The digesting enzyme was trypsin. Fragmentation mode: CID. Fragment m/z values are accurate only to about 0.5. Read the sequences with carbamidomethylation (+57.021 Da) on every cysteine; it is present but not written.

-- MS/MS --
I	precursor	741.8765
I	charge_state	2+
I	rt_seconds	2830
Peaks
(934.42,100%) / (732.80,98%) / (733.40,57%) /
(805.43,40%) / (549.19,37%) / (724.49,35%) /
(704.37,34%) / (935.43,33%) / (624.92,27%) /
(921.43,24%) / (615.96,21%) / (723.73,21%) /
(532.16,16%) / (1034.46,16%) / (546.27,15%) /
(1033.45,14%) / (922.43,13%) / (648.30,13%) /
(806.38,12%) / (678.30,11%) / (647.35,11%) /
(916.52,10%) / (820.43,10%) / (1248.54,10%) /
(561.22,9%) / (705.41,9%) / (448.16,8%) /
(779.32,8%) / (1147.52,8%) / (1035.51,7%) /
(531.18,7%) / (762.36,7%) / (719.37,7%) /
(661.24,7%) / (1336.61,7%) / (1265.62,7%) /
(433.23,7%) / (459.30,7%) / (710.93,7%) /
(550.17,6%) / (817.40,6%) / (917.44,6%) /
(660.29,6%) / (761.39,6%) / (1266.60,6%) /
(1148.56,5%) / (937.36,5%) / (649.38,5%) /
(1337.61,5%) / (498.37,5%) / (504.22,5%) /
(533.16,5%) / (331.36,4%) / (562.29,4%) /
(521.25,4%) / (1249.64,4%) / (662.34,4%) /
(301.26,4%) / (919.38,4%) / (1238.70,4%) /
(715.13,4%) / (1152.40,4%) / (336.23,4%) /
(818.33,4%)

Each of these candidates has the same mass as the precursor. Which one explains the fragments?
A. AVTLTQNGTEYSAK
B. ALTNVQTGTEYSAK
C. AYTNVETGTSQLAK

Selected: C, AYTNVETGTSQLAK. b and y ions matched: 3 for A, 3 for B and 19 for C.

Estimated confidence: confident
Peak assignments: y9+ at 934.42, precursor-H2O++ at 732.80, y8+ at 805.43, b5+ at 549.19, y7+ at 704.37, y9+ iso1 at 935.43, y12++ at 624.92, y12-H2O++ at 615.96, b5-NH3+ at 532.16, y5+ at 546.27, y10+ at 1033.45, y8+ iso1 at 806.38, b6+ at 678.30, y6+ at 647.35, y9-H2O+ at 916.52, y12+ at 1248.54, y7+ iso1 at 705.41, b7+ at 779.32, y11+ at 1147.52, b5-H2O+ at 531.18, b7-NH3+ at 762.36, b6-NH3+ at 661.24, b13+ at 1336.61, b12+ at 1265.62, b4-NH3+ at 433.23, y4+ at 459.30, b5+ iso1 at 550.17, b6-H2O+ at 660.29, b7-H2O+ at 761.39, b12+ iso1 at 1266.60, y11+ iso1 at 1148.56, b9+ at 937.36, b13+ iso1 at 1337.61, b5-NH3+ iso1 at 533.16, a5+ at 521.25, y12+ iso1 at 1249.64, b9-H2O+ at 919.38, b11+ at 1152.40, b3+ at 336.23